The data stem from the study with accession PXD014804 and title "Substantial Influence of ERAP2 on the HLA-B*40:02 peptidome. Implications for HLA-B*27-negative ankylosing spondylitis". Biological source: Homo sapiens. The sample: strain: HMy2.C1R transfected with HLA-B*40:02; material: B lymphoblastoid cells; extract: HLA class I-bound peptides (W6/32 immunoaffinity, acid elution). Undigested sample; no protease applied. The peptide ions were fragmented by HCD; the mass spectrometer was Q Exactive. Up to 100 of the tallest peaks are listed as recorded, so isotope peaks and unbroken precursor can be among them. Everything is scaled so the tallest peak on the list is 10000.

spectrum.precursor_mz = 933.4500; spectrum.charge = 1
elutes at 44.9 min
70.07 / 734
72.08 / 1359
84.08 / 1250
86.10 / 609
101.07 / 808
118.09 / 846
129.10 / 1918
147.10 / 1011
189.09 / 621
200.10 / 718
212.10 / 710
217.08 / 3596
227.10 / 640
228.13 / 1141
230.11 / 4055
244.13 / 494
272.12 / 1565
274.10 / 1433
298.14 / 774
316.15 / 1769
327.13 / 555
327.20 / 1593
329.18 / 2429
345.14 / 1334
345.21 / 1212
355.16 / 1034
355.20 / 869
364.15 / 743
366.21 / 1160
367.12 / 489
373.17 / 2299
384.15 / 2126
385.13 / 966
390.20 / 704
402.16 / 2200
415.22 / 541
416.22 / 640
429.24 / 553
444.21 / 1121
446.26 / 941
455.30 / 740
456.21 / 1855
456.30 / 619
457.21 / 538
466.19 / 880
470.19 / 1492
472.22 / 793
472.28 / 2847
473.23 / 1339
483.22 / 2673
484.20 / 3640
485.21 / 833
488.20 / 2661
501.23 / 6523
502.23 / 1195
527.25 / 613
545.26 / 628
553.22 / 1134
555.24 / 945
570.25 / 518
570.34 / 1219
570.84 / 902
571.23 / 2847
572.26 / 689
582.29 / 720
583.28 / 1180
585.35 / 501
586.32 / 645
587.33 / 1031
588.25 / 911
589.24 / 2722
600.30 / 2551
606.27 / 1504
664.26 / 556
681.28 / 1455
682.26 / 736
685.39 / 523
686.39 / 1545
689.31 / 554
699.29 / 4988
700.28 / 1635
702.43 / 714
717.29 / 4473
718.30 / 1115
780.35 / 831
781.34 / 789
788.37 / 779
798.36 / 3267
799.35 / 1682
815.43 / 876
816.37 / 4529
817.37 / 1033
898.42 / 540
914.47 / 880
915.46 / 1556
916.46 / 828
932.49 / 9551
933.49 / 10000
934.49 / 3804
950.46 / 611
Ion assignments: 118.09 is y1 +V | 345.21 is y3 +QV | 446.26 is y4 +T | 217.08 is b2 +SE | 316.15 is b3 +V | 373.17 is b4 +G | 488.20 is b5 +D | 589.24 is b6 +T | 816.37 is b8 +QV | 327.20 is y3-H2O | 429.24 is y4-NH3 | 600.30 is y6-H2O | 355.16 is b4-H2O | 470.19 is b5-H2O | 571.23 is b6-H2O | 699.29 is b7-H2O | 700.28 is b7-NH3 | 798.36 is b8-H2O | 799.35 is b8-NH3 | 189.09 is a2 | 272.12 is internal VGD | 274.10 is internal GDT | 327.13 is internal DTQ-H2O | 329.18 is internal TQV | 345.14 is internal DTQ | 402.16 is internal GDTQ | 444.21 is internal DTQV | 72.08 is imm. V | 101.07 is imm. Q | 817.37 is b8 iso1
Proposed sequence: SEVGDTQVV
Reliability: 99%
Chemical formula: C38H64N10O17 | Matched intensity: 36% | Order taken from the database: S1-E2, Q7-V8